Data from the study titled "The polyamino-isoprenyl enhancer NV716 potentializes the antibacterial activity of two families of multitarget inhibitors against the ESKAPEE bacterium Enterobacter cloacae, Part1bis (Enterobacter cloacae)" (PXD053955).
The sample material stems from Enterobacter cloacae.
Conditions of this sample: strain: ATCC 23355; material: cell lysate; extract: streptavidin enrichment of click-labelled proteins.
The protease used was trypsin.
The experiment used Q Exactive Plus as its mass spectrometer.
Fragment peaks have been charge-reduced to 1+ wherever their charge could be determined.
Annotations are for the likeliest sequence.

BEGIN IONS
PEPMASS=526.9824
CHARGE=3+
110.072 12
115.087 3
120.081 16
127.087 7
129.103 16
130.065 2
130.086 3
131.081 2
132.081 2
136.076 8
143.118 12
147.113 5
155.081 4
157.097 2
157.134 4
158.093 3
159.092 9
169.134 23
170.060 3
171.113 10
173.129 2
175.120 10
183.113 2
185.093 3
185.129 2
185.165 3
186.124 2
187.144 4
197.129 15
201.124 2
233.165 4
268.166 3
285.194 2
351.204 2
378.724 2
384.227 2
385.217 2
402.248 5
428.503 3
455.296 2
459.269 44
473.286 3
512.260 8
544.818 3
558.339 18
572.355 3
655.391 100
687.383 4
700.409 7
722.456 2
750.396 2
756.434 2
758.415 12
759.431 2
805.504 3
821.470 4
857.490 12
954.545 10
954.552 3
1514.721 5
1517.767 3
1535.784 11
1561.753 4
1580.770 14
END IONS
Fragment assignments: 175.120 is y1 +R; 402.248 is y4 +GGI; 459.269 is y5 +G; 558.339 is y6 +V; 655.391 is y7 +P; 756.434 is y8 +T; 378.724 is y8 2+; 857.490 is y9 +T; 171.113 is b2 +VA; 455.296 is b4 +IK[Carbamyl]; 722.456 is b7 +GPL; 158.093 is y1-NH3; 385.217 is y4-NH3; 805.504 is b8-H2O; 143.118 is a2; 127.087 is int GP-CO; 129.103 is int VG-CO; 155.081 is int GP; 157.097 is int VG; 157.134 is int AI-CO; 169.134 is int PV-CO; 185.129 is int AI; 197.129 is int PV; 268.166 is int GPL; 285.194 is int IK[Carbamyl]
Putative IDs:
1. VAIK[Carbamyl]GPLTTPVGGGIR (0.90)
Elemental formula: C70H123N21O20
Error: +0.0 ppm
Backbone bonds with an ion: 9 of 15
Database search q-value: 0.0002
Precursor neutral mass: 1577.925 Da